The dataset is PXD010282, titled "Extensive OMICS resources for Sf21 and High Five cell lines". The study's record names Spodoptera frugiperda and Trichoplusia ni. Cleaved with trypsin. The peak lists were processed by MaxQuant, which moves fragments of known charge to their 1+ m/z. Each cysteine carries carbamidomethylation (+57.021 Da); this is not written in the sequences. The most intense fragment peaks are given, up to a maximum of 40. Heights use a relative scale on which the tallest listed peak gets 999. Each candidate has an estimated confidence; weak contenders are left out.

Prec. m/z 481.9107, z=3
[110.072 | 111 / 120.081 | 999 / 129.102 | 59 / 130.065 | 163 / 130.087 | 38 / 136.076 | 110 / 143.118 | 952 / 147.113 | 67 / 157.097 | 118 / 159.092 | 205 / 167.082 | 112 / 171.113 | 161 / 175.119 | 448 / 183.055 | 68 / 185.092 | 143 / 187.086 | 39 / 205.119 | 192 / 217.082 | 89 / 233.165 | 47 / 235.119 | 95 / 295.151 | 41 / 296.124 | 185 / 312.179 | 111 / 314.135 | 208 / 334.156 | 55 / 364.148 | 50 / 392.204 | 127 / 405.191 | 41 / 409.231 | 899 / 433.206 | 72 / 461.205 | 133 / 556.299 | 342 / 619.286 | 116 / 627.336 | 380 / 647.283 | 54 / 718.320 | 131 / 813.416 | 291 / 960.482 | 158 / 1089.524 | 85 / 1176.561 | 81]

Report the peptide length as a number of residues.
Residues: 12.

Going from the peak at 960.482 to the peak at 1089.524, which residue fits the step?
The spacing comes out at 129.042. That corresponds to glutamate (E), residue mass 129.043.

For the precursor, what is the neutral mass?
With 1.00728 as the proton mass, (m/z − 1.00728) × 3 = 1442.710 Da.

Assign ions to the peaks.
- y1, 175.119
- y2, 312.179
- y3, 409.231
- y3(2+), 205.119
- y4, 556.299
- y5, 627.336
- y6, 813.416
- y7, 960.482
- y8, 1089.524
- y9, 1176.561
- b2, 171.113
- y2-NH3, 295.151
- y3-NH3, 392.204
- a2, 143.118
- PS-CO internal, 157.097
- PS-H2O internal, 167.082
- PS internal, 185.092
- SE internal, 217.082
- PH internal, 235.119
- PSE-H2O internal, 296.124
- PSE internal, 314.135
- FW internal, 334.156
- SEF internal, 364.148
- FWA internal, 405.191
- PSEF internal, 461.205
- PSEFW internal, 647.283
- PSEFWA internal, 718.320
- Imm-H, 110.072
- Imm-F, 120.081
- Imm-W, 159.092

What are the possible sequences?
1) GLPSEFWAFPHR - very high, 99%